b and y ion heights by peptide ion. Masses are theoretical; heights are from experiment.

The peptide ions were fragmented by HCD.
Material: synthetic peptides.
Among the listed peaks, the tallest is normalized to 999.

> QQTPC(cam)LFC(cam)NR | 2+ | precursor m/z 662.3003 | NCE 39
[175.12, 757] "y1+"
[257.12, 138] "b2+"
[289.16, 121] "y2+"
[358.17, 52] "b3+"
[449.19, 208] "y3+"
[483.72, 43] "y7++"
[596.26, 403] "y4+"
[709.35, 394] "y5+"
[869.38, 454] "y6+"
[966.43, 999] "y7+"
[1067.48, 267] "y8+"

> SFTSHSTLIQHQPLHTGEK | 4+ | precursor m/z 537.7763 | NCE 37
[147.11, 404] "y1+"
[235.11, 269] "b2+"
[333.18, 93] "y3+"
[434.22, 369] "y4+"
[571.28, 391] "y5+"
[684.37, 181] "y6+"
[781.42, 999] "y7+"
[861.41, 113] "b8+"
[909.48, 65] "y8+"
[1046.54, 76] "y9+"

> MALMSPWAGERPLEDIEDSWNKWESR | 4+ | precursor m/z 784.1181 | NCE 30
[175.12, 97] "y1+"
[203.08, 721] "b2+"
[262.15, 254] "y2+"
[316.17, 614] "b3+"
[391.19, 62] "y3+"
[410.21, 21] "y6++"
[447.21, 24] "b4+"
[503.25, 22] "y7++"
[546.76, 223] "y8++"
[577.27, 216] "y4+"
[604.28, 67] "y9++"
[668.80, 77] "y10++"
[705.37, 96] "y5+"
[725.34, 111] "y11++"
[749.35, 79] "y18+++"
[773.03, 67] "y19+++"
[819.41, 118] "y6+"
[835.06, 92] "y20+++"
[867.41, 999] "y21+++"
[896.42, 853] "y22+++"
[940.10, 413] "y23+++"
[977.80, 176] "y24+++"
[1001.47, 112] "y25+++"
[1005.49, 59] "y7+"
[1092.52, 90] "y8+"
[1123.53, 125] "y18++"
[1159.05, 160] "y19++"
[1207.55, 68] "y9+"
[1252.09, 92] "y20++"
[1300.61, 192] "y21++"
[1344.13, 55] "y22++"

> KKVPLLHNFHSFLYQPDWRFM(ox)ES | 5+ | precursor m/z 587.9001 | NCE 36
[106.05, 780] "y1+"
[129.10, 999] "b2++"
[257.20, 91] "b2+"
[340.25, 35] "b6++"
[356.27, 193] "b3+"
[405.58, 70] "b10+++"
[408.78, 22] "b7++"
[434.59, 276] "b11+++"
[483.61, 304] "b12+++"
[521.30, 329] "b13+++"
[539.33, 23] "b9++"
[542.23, 102] "y8++"
[575.66, 58] "b14+++"
[607.86, 149] "b10++"
[651.38, 237] "b11++"
[685.30, 54] "y5+"
[724.91, 291] "b12++"
[781.45, 532] "b13++"
[862.99, 198] "b14++"
[871.38, 147] "y6+"
[1083.46, 52] "y8+"

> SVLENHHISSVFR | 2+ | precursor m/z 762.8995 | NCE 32
[175.12, 213] "y1+"
[187.11, 304] "b2+"
[300.19, 127] "b3+"
[322.19, 81] "y2+"
[421.26, 53] "y3+"
[423.24, 129] "y7++"
[429.23, 54] "b4+"
[491.76, 202] "y8++"
[508.29, 104] "y4+"
[543.28, 43] "b5+"
[548.79, 128] "y9++"
[552.78, 25] "b10++"
[595.32, 599] "y5+"
[613.31, 153] "y10++"
[669.85, 379] "y11++"
[680.34, 216] "b6+"
[708.40, 688] "y6+"
[719.38, 32] "y12++"
[817.40, 168] "b7+"
[845.46, 999] "y7+"
[930.48, 98] "b8+"
[982.52, 336] "y8+"
[1017.51, 22] "b9+"
[1096.56, 272] "y9+"
[1203.61, 26] "b11+"
[1225.61, 217] "y10+"
[1338.69, 114] "y11+"
[1350.68, 34] "b12+"

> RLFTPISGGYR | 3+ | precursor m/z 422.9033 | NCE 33
[175.12, 122] "y1+"
[259.66, 13] "b4++"
[270.13, 7] "y5++"
[270.19, 66] "b2+"
[308.18, 10] "b5++"
[338.18, 20] "y2+"
[375.20, 10] "y7++"
[395.20, 75] "y3+"
[417.26, 165] "b3+"
[452.23, 262] "y4+"
[518.31, 958] "b4+"
[539.26, 999] "y5+"
[615.36, 6] "b5+"
[652.34, 102] "y6+"
[728.45, 45] "b6+"
[749.39, 42] "y7+"

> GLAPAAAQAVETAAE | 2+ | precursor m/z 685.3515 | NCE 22
[148.06, 663] "y1+"
[171.11, 312] "b2+"
[219.10, 999] "y2+"
[242.15, 536] "b3+"
[290.13, 157] "y3+"
[339.20, 42] "b4+"
[391.18, 228] "y4+"
[410.24, 135] "b5+"
[481.28, 357] "b6+"
[520.22, 326] "y5+"
[552.31, 277] "b7+"
[619.29, 132] "y6+"
[680.37, 281] "b8+"
[690.33, 169] "y7+"
[751.41, 151] "b9+"
[818.39, 167] "y8+"
[850.48, 268] "b10+"
[889.43, 127] "y9+"
[960.46, 53] "y10+"
[979.52, 180] "b11+"
[1080.57, 155] "b12+"
[1128.55, 270] "y12+"
[1151.61, 289] "b13+"
[1222.64, 145] "b14+"

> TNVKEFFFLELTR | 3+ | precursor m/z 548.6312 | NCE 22
[175.12, 120] "y1+"
[216.10, 136] "b2+"
[259.65, 57] "y4++"
[276.17, 127] "y2+"
[315.17, 62] "b3+"
[316.19, 358] "y5++"
[360.19, 135] "b6++"
[389.25, 332] "y3+"
[389.73, 244] "y6++"
[433.72, 113] "b7++"
[507.26, 211] "b8++"
[518.29, 999] "y4+"
[563.80, 143] "b9++"
[628.32, 163] "b10++"
[631.38, 688] "y5+"
[665.36, 121] "y10++"
[714.90, 260] "y11++"
[719.37, 200] "b6+"
[778.45, 220] "y6+"
[866.44, 543] "b7+"
[1013.51, 387] "b8+"

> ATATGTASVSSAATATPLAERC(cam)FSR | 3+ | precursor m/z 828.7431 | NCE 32
[173.09, 151] "b2+"
[175.12, 116] "y1+"
[262.15, 50] "y2+"
[345.18, 68] "b4+"
[568.29, 71] "y9++"
[654.33, 59] "y11++"
[704.85, 74] "y12++"
[725.35, 68] "y5+"
[740.37, 170] "y13++"
[775.89, 161] "y14++"
[819.41, 339] "y15++"
[862.92, 999] "y16++"
[912.46, 340] "y17++"
[955.97, 982] "y18++"
[991.49, 608] "y19++"
[1042.02, 328] "y20++"
[1070.53, 631] "y21++"
[1121.05, 257] "y22++"
[1156.57, 156] "y23++"

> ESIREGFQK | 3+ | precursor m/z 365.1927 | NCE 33
[138.09, 40] "y2++"
[147.11, 999] "y1+"
[211.62, 39] "y3++"
[240.13, 466] "y4++"
[275.17, 187] "y2+"
[382.71, 517] "y6++"
[422.24, 158] "y3+"
[439.25, 184] "y7++"
[479.26, 220] "y4+"
[482.76, 124] "y8++"
[486.27, 45] "b4+"
[608.30, 99] "y5+"
[819.40, 100] "b7+"

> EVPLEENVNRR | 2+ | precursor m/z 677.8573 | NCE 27
[175.12, 83] "y1+"
[229.12, 54] "b2+"
[329.69, 60] "y5++"
[394.21, 109] "y6++"
[445.26, 16] "y3+"
[563.80, 999] "y9++"
[613.34, 373] "y10++"
[658.37, 68] "y5+"
[697.34, 21] "b6+"
[787.42, 41] "y6+"
[916.46, 18] "y7+"
[1126.60, 88] "y9+"
[1180.60, 88] "b10+"

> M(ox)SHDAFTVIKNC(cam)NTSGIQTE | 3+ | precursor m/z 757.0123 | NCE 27
[148.06, 308] "y1+"
[249.11, 999] "y2+"
[377.17, 249] "y3+"
[453.19, 27] "b8++"
[487.16, 46] "b4+"
[558.20, 106] "b5+"
[626.29, 26] "y11++"
[634.30, 34] "y6+"
[705.27, 196] "b6+"
[710.82, 32] "b12++"
[735.35, 35] "y7+"
[767.84, 48] "b13++"
[806.31, 133] "b7+"
[818.37, 48] "b14++"
[861.88, 49] "b15++"
[890.39, 531] "b16++"
[905.38, 346] "b8+"
[946.94, 438] "b17++"
[1010.96, 397] "b18++"
[1018.47, 469] "b9+"
[1061.49, 40] "b19++"
[1061.50, 40] "y19++"

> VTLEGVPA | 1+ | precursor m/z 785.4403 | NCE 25
[187.11, 228] "y2+"
[314.21, 37] "b3+"
[443.25, 58] "b4+"
[500.27, 614] "b5+"
[599.34, 999] "b6+"
[696.39, 81] "b7+"